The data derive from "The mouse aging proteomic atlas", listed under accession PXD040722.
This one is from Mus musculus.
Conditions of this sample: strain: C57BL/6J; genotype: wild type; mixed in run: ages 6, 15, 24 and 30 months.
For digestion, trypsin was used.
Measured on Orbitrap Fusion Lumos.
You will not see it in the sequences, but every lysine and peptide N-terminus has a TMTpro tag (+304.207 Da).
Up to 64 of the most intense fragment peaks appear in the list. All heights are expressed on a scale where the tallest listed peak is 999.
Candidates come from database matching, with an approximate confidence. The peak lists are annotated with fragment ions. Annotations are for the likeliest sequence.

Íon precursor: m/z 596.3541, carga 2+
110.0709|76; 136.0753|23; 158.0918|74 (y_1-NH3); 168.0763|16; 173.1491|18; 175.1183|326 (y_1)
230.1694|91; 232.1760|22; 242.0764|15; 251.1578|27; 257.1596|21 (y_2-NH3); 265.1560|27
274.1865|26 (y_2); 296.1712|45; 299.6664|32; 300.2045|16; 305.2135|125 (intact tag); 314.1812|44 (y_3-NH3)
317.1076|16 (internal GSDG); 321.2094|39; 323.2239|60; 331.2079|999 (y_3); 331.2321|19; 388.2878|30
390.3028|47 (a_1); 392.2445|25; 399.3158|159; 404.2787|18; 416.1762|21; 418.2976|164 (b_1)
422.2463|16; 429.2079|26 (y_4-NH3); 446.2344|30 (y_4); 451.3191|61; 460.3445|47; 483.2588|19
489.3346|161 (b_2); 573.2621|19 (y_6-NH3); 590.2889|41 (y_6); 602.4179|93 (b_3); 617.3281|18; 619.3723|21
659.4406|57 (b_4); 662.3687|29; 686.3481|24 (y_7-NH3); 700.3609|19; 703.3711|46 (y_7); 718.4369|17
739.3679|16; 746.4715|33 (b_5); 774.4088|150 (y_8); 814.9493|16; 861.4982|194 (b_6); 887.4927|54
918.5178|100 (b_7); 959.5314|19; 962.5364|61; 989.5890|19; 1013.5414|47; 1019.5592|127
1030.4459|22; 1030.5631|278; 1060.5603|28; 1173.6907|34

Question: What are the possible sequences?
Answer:
  LALGSDGVR [0.99]

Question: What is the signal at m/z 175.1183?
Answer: mz=175.1183; ion=y_1; description=the last residue (R), charge 1+

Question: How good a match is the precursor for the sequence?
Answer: -0.6 ppm, based on a calculated m/z of 596.3545.

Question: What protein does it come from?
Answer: Unconventional myosin-Ic (Myo1c, Q9WTI7), residues 25 to 33.